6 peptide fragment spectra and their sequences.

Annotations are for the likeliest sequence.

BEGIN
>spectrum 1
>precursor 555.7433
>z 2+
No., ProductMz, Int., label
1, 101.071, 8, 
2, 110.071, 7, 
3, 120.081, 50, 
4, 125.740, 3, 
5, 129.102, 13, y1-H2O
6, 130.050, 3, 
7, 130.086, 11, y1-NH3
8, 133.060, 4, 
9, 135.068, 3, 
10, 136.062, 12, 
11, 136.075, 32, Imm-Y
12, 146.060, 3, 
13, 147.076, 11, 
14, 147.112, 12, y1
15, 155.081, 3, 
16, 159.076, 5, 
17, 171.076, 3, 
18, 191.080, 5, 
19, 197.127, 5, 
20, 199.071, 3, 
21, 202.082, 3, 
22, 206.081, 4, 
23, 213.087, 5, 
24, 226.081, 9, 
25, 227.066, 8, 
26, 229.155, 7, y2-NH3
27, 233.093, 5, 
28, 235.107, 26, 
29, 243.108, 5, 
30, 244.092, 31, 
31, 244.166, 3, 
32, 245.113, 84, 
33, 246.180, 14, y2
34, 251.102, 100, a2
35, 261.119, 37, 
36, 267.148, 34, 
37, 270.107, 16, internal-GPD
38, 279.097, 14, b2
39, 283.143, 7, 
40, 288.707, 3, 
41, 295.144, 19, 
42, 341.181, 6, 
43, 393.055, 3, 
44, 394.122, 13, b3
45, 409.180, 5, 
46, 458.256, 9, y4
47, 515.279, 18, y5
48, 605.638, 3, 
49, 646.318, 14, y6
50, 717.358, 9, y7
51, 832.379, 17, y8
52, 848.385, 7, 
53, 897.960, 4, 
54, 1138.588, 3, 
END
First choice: DYDAMGPDVK - 99%
Modifications: none; Calculated monoisotopic mass: 1109.4699 Da; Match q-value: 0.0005

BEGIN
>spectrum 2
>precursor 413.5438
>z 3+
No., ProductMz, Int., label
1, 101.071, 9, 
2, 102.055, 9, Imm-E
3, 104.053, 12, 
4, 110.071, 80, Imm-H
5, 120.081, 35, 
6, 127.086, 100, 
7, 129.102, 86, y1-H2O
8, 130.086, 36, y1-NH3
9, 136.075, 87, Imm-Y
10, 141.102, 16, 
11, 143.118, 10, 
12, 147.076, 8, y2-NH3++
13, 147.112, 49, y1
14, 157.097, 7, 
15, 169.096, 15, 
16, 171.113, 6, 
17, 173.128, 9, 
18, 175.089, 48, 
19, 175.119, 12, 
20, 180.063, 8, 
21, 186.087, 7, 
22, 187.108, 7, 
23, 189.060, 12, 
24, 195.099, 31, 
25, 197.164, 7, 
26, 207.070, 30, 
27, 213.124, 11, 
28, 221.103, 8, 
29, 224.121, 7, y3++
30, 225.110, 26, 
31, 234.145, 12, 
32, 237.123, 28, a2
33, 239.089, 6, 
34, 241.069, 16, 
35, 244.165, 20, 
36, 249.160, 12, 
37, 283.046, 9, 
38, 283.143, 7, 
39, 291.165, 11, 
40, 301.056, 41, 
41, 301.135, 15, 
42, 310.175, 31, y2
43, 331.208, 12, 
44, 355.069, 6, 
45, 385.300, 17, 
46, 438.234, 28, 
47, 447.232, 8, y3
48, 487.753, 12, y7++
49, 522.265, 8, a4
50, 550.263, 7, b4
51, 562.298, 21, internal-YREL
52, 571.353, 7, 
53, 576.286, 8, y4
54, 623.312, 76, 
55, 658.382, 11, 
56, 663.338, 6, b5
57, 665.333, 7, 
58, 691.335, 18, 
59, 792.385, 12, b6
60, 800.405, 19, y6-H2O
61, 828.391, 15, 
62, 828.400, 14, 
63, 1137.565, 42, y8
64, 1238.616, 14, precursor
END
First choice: TYRELEHYK - 99%
Modifications: none; Calculated monoisotopic mass: 1237.6091 Da; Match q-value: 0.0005

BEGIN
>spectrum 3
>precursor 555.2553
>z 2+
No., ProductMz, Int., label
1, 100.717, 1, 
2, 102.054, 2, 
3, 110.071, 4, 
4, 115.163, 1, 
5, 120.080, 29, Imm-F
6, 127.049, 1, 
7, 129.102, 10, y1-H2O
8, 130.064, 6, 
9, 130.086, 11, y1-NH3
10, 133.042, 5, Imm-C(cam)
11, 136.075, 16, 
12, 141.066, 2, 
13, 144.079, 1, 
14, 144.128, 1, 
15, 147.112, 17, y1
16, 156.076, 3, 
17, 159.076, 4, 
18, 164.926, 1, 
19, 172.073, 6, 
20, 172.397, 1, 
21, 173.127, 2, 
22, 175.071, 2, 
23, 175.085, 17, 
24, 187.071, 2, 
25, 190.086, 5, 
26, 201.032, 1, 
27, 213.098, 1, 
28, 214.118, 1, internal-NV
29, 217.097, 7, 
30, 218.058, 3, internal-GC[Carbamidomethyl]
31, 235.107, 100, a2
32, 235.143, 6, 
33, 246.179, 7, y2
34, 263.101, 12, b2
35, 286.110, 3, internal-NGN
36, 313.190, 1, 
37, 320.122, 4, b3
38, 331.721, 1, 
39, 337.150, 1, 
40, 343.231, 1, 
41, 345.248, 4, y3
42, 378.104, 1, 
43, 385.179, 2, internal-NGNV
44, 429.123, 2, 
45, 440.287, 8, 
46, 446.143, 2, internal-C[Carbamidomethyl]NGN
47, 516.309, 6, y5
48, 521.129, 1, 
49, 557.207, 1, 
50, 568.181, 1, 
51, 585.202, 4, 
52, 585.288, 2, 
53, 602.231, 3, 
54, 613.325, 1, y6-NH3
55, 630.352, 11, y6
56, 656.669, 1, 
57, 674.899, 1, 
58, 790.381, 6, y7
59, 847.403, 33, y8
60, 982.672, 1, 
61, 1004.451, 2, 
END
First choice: DFGC[Carbamidomethyl]NGNVVK - 99%
Modifications: carbamidomethylation on C4; Calculated monoisotopic mass: 1108.4971 Da; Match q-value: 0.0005

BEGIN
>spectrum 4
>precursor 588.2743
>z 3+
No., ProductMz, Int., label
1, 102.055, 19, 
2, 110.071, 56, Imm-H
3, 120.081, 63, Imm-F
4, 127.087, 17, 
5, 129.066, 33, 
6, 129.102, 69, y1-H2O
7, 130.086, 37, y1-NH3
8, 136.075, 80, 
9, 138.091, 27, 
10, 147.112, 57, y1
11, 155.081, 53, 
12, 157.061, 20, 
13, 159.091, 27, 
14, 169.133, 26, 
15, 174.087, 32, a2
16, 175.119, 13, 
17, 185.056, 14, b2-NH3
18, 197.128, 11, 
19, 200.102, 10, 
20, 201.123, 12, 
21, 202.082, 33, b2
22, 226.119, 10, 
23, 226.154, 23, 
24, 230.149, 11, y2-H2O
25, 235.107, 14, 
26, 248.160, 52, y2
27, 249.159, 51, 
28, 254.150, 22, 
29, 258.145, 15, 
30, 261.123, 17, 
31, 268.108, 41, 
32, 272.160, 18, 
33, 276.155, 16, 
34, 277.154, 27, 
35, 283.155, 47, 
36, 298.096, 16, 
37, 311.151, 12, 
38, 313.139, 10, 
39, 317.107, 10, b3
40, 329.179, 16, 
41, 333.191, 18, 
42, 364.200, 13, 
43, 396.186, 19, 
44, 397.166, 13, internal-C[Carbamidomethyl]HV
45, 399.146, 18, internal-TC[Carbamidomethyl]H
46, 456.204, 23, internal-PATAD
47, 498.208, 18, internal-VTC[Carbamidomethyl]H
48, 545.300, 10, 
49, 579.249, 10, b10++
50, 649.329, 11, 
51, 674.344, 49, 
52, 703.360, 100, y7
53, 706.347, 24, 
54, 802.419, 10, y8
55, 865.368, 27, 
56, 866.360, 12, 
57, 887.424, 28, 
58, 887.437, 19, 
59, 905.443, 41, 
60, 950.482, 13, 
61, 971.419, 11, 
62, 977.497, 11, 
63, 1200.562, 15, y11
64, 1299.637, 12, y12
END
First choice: NSDFVTC[Carbamidomethyl]HVPATADTK - 99%
Modifications: carbamidomethylation on C7; Calculated monoisotopic mass: 1761.7992 Da; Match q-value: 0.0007

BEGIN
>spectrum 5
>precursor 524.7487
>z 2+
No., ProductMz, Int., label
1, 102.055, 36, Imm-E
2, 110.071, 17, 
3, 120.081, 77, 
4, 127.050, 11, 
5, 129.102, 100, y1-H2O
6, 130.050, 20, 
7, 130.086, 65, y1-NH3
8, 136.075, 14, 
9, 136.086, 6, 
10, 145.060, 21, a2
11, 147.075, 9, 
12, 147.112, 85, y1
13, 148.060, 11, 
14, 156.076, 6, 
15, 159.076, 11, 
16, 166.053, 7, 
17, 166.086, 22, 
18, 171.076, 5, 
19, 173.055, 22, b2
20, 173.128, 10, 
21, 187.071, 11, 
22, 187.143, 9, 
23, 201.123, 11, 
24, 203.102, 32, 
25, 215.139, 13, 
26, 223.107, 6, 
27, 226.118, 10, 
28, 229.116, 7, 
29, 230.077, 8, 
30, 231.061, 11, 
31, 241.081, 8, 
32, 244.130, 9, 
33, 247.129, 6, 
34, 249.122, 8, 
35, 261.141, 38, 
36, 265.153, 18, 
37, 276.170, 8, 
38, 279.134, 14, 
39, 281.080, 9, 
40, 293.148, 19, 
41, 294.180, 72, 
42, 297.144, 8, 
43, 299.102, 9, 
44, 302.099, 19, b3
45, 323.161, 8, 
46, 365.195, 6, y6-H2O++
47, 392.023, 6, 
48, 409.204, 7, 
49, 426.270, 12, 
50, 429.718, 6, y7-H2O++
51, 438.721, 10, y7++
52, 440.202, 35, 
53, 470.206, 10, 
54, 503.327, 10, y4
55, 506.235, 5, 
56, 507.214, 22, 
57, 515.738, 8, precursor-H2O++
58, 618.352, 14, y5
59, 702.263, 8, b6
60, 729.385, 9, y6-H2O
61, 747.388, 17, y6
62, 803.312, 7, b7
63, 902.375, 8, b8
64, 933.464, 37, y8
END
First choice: DGEEDRTVK - 99%
Modifications: none; Calculated monoisotopic mass: 1047.4833 Da; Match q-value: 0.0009

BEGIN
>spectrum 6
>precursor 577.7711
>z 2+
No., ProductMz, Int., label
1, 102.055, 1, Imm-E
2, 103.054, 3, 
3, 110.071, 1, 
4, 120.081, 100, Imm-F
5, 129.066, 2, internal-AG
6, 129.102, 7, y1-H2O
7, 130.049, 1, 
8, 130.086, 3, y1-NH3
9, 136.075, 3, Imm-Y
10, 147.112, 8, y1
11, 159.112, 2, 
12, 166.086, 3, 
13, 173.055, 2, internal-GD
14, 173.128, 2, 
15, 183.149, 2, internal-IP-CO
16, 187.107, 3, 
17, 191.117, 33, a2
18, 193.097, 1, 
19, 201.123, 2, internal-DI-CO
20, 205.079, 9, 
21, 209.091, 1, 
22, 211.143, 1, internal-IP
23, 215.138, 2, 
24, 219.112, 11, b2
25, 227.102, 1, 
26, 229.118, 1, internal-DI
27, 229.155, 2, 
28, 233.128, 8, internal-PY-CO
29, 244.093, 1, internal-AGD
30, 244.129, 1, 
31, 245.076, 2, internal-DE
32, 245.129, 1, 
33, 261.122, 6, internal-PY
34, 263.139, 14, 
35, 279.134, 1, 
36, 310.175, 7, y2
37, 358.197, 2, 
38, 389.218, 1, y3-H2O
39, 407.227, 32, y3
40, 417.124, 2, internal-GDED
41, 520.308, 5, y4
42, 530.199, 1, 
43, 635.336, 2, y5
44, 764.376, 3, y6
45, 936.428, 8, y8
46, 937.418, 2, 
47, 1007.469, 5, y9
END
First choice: FAGDEDIPYK - 99%
Modifications: none; Calculated monoisotopic mass: 1153.5292 Da; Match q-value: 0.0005

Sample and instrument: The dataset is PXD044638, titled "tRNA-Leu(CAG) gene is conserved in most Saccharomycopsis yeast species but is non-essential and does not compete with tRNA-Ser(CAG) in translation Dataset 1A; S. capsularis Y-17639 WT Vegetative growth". Species sampled: Saccharomycopsis capsularis. Proteins were cut into peptides with trypsin. Acquisition was done on Q Exactive. The peak lists were processed by MaxQuant, which moves fragments of known charge to their 1+ m/z.